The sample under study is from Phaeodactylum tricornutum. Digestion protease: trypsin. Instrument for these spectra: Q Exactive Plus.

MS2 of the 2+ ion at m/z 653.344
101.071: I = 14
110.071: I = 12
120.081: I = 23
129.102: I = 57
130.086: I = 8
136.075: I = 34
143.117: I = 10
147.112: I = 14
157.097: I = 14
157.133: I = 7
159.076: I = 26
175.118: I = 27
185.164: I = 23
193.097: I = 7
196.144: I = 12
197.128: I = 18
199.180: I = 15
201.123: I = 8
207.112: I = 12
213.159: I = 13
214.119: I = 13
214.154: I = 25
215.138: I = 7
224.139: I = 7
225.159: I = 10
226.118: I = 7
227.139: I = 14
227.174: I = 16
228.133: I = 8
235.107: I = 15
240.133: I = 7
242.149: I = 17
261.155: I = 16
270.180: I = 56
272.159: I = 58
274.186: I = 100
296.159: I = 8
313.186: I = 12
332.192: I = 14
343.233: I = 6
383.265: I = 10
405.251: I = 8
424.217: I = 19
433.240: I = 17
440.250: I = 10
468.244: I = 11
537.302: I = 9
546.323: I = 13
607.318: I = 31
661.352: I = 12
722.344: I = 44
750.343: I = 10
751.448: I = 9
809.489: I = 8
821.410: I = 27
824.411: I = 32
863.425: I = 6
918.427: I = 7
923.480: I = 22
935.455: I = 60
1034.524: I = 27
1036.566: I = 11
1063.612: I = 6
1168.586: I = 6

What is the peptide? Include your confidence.
1. TGLVNVDFADVR, confident

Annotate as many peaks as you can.
120.081 immonium F, 159.076 b2, 175.118 y1, 270.180 int. GLV, 272.159 b3, 274.186 y2, 468.244 b5-NH3, 607.318 y5, 722.344 y6, 821.410 y7, 918.427 y8-NH3, 935.455 y8, 1034.524 y9
Probably mixed in: QLALQTLIYNK [z=2] - 147.112 y1, 242.149 b2, 261.155 y2, 313.186 b3, 424.217 y3, 537.302 y4, 1063.612 y9